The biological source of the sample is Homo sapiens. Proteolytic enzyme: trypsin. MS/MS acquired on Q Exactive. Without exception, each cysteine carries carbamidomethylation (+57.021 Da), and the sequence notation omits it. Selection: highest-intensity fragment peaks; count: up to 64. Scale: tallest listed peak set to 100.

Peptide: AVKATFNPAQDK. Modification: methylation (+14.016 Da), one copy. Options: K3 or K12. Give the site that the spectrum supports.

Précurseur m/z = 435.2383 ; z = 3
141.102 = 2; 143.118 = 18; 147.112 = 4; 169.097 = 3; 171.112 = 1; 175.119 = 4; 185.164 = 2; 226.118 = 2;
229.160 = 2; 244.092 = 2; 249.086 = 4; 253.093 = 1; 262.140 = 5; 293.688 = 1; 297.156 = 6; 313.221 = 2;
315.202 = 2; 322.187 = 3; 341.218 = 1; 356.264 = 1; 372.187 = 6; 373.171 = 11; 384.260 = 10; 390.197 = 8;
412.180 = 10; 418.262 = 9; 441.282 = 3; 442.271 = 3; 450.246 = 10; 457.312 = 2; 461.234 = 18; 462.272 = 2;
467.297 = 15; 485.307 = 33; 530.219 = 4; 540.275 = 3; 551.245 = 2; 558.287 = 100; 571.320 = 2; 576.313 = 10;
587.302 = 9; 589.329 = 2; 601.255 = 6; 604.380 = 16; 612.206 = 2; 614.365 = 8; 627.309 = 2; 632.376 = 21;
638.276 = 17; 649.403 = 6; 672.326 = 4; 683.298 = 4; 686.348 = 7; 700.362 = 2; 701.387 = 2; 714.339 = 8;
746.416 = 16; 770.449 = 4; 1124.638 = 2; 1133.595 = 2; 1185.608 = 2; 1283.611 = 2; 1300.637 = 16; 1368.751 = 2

AVK[+14.0157]ATFNPAQDK, modified at K3. Checked against y4 at 461.234, b5 at 485.307 and b6 at 632.376: K3 fits, no fit for K12.

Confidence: probable
Peak annotations: int PA-CO (141.102) | a2 (143.118) | y1 (147.112) | int PA (169.097) | b2 (171.112) | int QD (244.092) | y2 (262.140) | int PAQ (297.156) | b3 (313.221) | int K[+14.0157]AT (315.202) | a4 (356.264) | y3-H2O (372.187) | y3-NH3 (373.171) | b4 (384.260) | y3 (390.197) | int PAQD (412.180) | a5 (457.312) | y4 (461.234) | int K[+14.0157]ATF (462.272) | b5-H2O (467.297) | b5 (485.307) | y5-H2O (540.275) | y5 (558.287) | a6 (604.380) | b6-H2O (614.365) | b6 (632.376) | y6 (672.326) | b7 (746.416) | y10 (1133.595)